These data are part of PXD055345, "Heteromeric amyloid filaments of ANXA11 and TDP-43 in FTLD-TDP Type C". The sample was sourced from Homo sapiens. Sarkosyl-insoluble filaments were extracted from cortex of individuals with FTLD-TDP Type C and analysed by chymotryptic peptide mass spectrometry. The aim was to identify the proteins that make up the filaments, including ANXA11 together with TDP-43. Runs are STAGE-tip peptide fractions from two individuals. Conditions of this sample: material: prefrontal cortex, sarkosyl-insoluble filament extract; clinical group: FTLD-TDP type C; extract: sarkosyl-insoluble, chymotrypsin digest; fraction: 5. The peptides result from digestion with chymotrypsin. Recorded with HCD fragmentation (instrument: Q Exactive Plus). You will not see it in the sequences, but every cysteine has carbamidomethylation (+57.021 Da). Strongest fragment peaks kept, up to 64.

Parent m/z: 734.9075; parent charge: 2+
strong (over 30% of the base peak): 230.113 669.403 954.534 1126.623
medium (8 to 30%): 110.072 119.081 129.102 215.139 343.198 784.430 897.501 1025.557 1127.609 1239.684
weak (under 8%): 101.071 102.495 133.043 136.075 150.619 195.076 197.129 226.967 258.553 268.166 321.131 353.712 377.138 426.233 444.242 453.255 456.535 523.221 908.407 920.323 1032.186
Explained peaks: y6 669.403, y7 784.430, y8 897.501, y9 954.534, y10 1025.557, y11 1126.623, y12 1239.684, b2 230.113, b3 343.198, b4 444.242, b4-H2O 426.233, int PV 197.129, int IT 215.139, imm(Q) 101.071
Interpretation: TQITAGLDPVGRIQ, 0.99
Modifications: none; Formula: C63H109N19O21; Monoisotopic mass: 1467.8045 Da; Precursor mass error: -2.8 ppm; Share of listed intensity explained: 74%; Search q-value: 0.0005; Source protein: Guanine nucleotide-binding protein G(I)/G(S)/G(T) subunit beta-2 (GNB2, P62879); Residues: 31-44; Taxon: Homo sapiens; Cleavage: one end was not made by the enzyme; Stretches of unproven order: T1-Q2, P9-Q14